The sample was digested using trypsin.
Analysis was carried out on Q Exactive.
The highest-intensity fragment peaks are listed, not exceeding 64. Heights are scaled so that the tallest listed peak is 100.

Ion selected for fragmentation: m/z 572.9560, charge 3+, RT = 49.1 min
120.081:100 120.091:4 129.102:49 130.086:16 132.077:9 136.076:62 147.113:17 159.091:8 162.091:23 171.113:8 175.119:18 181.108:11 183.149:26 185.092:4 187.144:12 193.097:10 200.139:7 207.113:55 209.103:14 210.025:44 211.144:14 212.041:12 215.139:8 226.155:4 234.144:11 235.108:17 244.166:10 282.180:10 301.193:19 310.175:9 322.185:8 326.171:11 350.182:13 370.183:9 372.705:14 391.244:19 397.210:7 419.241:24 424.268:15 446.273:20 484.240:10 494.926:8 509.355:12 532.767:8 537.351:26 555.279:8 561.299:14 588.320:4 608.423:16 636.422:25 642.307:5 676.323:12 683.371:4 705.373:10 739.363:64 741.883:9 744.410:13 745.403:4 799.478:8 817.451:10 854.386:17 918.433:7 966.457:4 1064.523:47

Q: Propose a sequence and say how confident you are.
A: FSPLAHPIDPSASSYK
Confidence: confident

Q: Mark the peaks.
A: 120.081 is imm F, 129.102 is y1-18, 130.086 is y1-17, 136.076 is imm Y, 147.113 is y1, 181.108 is internal-AH-28, 183.149 is internal-PL-28, 185.092 is internal-SP, 207.113 is a2, 209.103 is internal-AH, 211.144 is internal-PL, 235.108 is b2, 282.180 is internal-PLA, 310.175 is y2, 322.185 is internal-LAH, 326.171 is internal-PID, 370.183 is y7^2, 397.210 is y3, 419.241 is internal-PLAH, 484.240 is y4, 494.926 is y14^3, 532.767 is y10^2, 555.279 is y5, 642.307 is y6, 739.363 is y7, 741.883 is y14^2, 854.386 is y8, 1064.523 is y10